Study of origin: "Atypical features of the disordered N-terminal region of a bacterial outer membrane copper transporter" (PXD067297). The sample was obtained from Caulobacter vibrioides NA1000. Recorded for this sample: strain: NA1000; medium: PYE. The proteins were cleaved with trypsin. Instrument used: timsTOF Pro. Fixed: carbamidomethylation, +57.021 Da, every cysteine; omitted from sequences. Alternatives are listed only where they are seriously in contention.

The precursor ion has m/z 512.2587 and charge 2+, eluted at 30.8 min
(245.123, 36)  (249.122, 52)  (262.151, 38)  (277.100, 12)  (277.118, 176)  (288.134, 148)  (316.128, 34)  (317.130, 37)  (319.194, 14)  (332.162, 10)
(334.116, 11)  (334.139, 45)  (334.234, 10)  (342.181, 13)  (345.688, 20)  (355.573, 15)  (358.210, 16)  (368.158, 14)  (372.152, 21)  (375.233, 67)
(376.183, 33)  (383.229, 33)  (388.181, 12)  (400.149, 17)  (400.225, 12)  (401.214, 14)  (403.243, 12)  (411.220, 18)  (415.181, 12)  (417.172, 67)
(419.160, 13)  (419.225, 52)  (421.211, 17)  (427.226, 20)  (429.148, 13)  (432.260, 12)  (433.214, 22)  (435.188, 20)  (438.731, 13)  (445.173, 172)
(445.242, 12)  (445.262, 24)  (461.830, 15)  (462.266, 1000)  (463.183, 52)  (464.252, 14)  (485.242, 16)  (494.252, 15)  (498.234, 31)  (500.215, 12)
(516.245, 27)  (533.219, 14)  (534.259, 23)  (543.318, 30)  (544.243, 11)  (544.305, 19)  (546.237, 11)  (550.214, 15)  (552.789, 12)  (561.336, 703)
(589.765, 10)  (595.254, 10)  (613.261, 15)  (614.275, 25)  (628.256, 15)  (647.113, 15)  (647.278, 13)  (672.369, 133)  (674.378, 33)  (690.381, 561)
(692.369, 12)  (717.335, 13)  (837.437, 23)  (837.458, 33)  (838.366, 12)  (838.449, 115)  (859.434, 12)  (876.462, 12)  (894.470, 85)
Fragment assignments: y2-NH3+ = 245.123, int. FE-CO = 249.122, y2+ = 262.151, int. FE = 277.118, b3-H2O+ = 316.128, b3+ = 334.139, y6++ = 345.688, y3-NH3+ = 358.210, y3+ = 375.233, int. FEV = 376.183, y7++ = 419.225, a4+ = 435.188, y8-H2O++ = 438.731, b4-H2O+ = 445.173, y4-NH3+ = 445.242, y4+ = 462.266, b4+ = 463.183, y5-H2O+ = 543.318, b5-H2O+ = 544.243, y5-NH3+ = 544.305, y5+ = 561.336, y6-H2O+ = 672.369, y6+ = 690.381, y7+ = 837.437, y8-H2O+ = 876.462, y8+ = 894.470
Best hit: EGFEVSISR
Confidence in the match: 99%
PTMs: none; Molecular formula: C44H70N12O16; Calculated monoisotopic mass: 1022.5033 Da; Order taken from the database: S8-R9